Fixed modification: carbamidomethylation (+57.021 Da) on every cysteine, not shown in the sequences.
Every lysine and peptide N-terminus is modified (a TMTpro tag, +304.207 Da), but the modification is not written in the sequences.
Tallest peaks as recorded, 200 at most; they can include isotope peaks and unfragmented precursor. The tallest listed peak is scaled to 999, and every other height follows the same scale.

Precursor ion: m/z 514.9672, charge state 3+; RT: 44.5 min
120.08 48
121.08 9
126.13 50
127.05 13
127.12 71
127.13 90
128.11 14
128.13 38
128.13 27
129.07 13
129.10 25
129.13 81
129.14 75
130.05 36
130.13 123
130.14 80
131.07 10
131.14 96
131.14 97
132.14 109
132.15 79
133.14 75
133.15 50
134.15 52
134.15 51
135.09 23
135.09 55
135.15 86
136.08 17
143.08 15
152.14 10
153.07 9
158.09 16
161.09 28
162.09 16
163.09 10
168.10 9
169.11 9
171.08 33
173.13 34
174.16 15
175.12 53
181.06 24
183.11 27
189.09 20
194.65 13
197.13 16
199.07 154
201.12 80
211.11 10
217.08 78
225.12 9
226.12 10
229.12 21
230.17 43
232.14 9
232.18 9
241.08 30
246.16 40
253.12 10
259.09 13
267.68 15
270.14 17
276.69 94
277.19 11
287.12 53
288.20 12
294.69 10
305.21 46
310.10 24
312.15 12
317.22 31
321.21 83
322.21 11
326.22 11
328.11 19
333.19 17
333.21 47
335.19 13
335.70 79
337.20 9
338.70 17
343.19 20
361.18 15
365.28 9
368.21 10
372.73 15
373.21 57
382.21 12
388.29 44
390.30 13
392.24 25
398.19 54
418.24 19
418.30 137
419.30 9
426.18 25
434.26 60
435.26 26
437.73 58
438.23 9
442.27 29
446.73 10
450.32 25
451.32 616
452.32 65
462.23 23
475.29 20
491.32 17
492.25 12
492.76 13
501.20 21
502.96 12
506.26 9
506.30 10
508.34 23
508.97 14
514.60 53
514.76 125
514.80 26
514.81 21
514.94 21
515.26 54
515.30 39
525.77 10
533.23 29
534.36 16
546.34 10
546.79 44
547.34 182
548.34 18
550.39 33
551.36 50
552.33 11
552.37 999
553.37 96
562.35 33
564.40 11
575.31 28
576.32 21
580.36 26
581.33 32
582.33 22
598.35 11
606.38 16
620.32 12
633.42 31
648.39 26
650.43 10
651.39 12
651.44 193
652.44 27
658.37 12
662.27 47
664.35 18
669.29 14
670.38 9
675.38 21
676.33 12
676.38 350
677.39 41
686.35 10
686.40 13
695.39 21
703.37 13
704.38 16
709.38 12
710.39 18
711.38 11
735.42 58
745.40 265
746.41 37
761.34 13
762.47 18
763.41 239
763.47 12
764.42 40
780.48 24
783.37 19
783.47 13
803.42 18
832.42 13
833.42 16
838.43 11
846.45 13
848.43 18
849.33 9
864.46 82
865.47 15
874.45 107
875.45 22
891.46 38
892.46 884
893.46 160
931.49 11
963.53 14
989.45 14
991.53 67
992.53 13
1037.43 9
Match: LEESEVTK, near certain
Mods: only the fixed ones
Calculated mass: 1541.8798 Da
Intensity explained: 70%
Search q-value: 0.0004
Protein: Protein piccolo (Pclo, Q9QYX7)
Protein's organism: Mus musculus
Stretches of unproven order: none
Interpreted peaks: 126.13 reporter; 127.12 reporter; 127.13 reporter; 128.13 reporter; 128.13 reporter; 129.13 reporter; 129.14 reporter; 130.13 reporter; 130.14 reporter; 131.14 reporter; 131.14 reporter; 132.14 reporter; 132.15 reporter; 133.14 reporter; 133.15 reporter; 134.15 reporter; 134.15 reporter; 135.15 reporter; 173.13 internal-VT-28; 183.11 internal-VT-18; 189.09 internal-ES-28; 199.07 internal-ES-18; 201.12 internal-VT; 211.11 internal-EV-18; 217.08 internal-ES; 229.12 internal-EV; 241.08 internal-EE-18; 259.09 internal-EE; 267.68 y2-18^2+; 276.69 y2^2+; 277.19 y2^2+ iso1; 305.21 tag ion; 317.22 y3-18^2+; 326.22 y3^2+; 390.30 a1; 418.30 b1; 419.30 b1 iso1; 434.26 y5^2+; 451.32 y1; 452.32 y1 iso1; 508.97 parent-18^3+; 534.36 y2-18; 547.34 b2; 548.34 b2 iso1; 552.37 y2; 553.37 y2 iso1; 633.42 y3-18; 648.39 a3; 651.44 y3; 652.44 y3 iso1; 658.37 b3-18; 676.38 b3; 677.39 b3 iso1; 735.42 a4; 745.40 b4-18; 746.41 b4-18 iso1; 762.47 y4-18; 763.41 b4; 763.47 y4-18 iso1; 764.42 b4 iso1; 780.48 y4; 864.46 a5; 865.47 a5 iso1; 874.45 b5-18; 875.45 b5-18 iso1; 892.46 b5; 893.46 b5 iso1; 963.53 a6; 991.53 b6; 992.53 b6 iso1
Likely co-fragmented peptide: EFQEQLESAR [z=3] - 175.12 y1; 246.16 y2; 333.19 y3; 462.23 y4; 575.31 y5; 581.33 b2; 703.37 y6; 709.38 b3; 832.42 y7; 838.43 b4

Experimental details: Source organism: Mus musculus. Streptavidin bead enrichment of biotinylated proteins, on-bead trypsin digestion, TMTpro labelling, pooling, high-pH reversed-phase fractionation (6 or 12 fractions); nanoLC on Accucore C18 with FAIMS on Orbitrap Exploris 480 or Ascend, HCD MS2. The protease here was trypsin. Fragmentation type: HCD.